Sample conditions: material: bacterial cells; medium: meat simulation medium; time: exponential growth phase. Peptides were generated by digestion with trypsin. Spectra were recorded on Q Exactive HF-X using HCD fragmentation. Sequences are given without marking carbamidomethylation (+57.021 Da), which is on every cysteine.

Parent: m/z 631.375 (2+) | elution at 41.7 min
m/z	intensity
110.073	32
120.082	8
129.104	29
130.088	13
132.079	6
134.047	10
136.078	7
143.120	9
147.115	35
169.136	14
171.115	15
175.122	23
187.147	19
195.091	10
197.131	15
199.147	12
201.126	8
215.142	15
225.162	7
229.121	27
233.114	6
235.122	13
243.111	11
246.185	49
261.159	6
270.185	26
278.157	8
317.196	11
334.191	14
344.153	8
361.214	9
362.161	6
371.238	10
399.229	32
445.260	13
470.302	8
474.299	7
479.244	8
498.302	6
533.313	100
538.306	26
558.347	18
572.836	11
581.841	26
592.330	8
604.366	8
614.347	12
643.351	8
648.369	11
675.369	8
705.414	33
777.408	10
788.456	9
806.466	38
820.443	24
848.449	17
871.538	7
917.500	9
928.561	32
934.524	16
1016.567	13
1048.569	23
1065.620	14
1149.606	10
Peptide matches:
- VPHGGGGIILDVK - 99%
Formula: C57H96N16O16
Intensity explained: 49%
Source protein: DNA-directed RNA polymerase subunit beta (rpoB, A0A1D2JV75)
Residues: 877-889
Species: Brochothrix thermosphacta
Fragment matches: [(147.115, "y1"), (246.185, "y2"), (361.214, "y3"), (474.299, "y4"), (871.538, "y9"), (928.561, "y10"), (1065.620, "y11"), (533.313, "y11^2"), (581.841, "y12^2"), (197.131, "b2"), (334.191, "b3"), (675.369, "b8"), (788.456, "b9"), (1016.567, "b11"), (129.104, "y1-H2O"), (130.088, "y1-NH3"), (572.836, "y12-H2O^2"), (169.136, "a2"), (143.120, "int. GI-CO"), (171.115, "int. GI"), (195.091, "int. HG"), (201.126, "int. LD-CO"), (229.121, "int. LD"), (235.122, "int. PH"), (110.073, "H immonium")]
Probably co-isolated: ITNQTFLQAAR (2+), giving y1 175.122, b2 215.142, y3 317.196, y4 445.260, y5 558.347, y6 705.414, y7 806.466, y8 934.524, y9 1048.569